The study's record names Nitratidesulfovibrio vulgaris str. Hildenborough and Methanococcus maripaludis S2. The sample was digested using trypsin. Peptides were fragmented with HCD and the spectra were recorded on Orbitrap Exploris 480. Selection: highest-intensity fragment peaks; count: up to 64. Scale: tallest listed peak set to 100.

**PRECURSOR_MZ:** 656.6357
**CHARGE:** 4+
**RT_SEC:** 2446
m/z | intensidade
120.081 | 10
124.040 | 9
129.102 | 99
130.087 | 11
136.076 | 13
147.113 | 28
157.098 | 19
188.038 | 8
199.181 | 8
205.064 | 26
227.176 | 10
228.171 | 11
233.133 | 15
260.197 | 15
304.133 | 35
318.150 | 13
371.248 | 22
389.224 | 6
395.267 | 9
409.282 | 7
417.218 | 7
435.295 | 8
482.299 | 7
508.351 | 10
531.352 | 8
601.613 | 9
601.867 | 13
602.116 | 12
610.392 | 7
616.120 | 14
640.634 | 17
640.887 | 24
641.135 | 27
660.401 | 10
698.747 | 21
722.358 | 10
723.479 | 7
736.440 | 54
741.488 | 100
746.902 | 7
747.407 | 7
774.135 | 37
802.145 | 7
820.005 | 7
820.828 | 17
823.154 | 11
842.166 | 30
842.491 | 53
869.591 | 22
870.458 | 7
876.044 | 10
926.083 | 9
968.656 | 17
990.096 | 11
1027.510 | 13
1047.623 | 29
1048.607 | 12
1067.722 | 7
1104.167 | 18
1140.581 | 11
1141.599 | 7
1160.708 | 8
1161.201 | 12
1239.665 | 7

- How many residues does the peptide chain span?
  A total of 24 residues.

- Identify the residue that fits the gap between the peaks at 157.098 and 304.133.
  Observed 147.035, residue mass 147.035, matched to methionine (M) with oxidation.

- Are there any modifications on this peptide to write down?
  Yes, it carries oxidation on M3.

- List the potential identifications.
  VGM(ox)ILDEVIGRDEIVVKPLTGILK
Confidence: firm

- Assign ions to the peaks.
  - a2, 129.102
- y1-17, 130.087
- y1, 147.113
- b2, 157.098
- IL-28 internal, 199.181
- GM(ox) internal, 205.064
- IL internal, 227.176
- VK internal, 228.171
- y2, 260.197
- b3, 304.133
- GM(ox)I internal, 318.150
- y7^2, 371.248
- a4, 389.224
- b4, 417.218
- y8^2, 435.295
- PLTGI internal, 482.299
- y5, 531.352
- p-64^4, 640.634
- p-64^4 isotope, 640.887
- p-64^4 2nd isotope, 641.135
- y18^3, 660.401
- y19^3, 698.747
- b13^2, 722.358
- y7-18, 723.479
- y20^3, 736.440
- y7, 741.488
- y21^3, 774.135
- y22^3, 823.154
- y23^3, 842.166
- y8, 869.591
- y16^2, 876.044
- y9, 968.656
- y18^2, 990.096
- y19^2, 1047.623
- y10, 1067.722
- y20^2, 1104.167
- y21^2, 1160.708
- y21^2 isotope, 1161.201

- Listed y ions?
  y1, y2, y5, y7, y8, y9, y10, y16, y18, y19, y20, y21, y22 and y23.

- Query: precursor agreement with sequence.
  Error in ppm: +4.1 (calculated m/z 656.6330).

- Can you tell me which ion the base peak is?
  The signal at m/z 741.488 is annotated y7: the last 7 residues (PLTGILK), charge 1+.